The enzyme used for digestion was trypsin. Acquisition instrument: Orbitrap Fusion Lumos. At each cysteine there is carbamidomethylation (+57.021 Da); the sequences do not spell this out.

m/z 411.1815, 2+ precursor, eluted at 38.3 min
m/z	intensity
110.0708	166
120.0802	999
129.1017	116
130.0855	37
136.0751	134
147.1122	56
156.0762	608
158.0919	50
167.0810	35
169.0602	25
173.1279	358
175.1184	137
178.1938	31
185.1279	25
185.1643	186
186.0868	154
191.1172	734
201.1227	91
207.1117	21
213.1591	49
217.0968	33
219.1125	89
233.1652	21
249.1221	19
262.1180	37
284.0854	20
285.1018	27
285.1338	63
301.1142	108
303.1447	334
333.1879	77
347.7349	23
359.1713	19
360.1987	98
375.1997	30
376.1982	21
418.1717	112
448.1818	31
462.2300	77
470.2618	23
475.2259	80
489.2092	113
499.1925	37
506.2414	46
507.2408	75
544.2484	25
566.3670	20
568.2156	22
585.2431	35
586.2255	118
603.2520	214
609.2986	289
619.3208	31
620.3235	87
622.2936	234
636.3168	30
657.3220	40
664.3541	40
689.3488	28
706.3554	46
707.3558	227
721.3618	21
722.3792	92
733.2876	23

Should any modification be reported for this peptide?
No modifications to list.

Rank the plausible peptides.
* AFNADFH, probability 0.99

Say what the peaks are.
| m/z | ion |
|---|---|
| 120.0802 | immonium F |
| 191.1172 | a2 |
| 156.0762 | y1 |
| 303.1447 | y2 |
| 603.2520 | y5 |
| 110.0708 | immonium H |
| 186.0868 | internal NA |
| 586.2255 | y5-NH3 |
| 489.2092 | y4 |
| 418.1717 | y3 |
| 301.1142 | internal NAD |
| 219.1125 | b2 |
| 285.1338 | y2-H2O |
| 158.0919 | internal NA-CO |
| 262.1180 | internal FN |
| 585.2431 | y5-H2O |
| 448.1818 | internal FNAD |
| 733.2876 | y6-NH3 |
Probable second peptide in the scan: ISIMAER [z=2] - y1 175.1184, b2 201.1227, y3 375.1997, y4 506.2414, y5 619.3208, y6 706.3554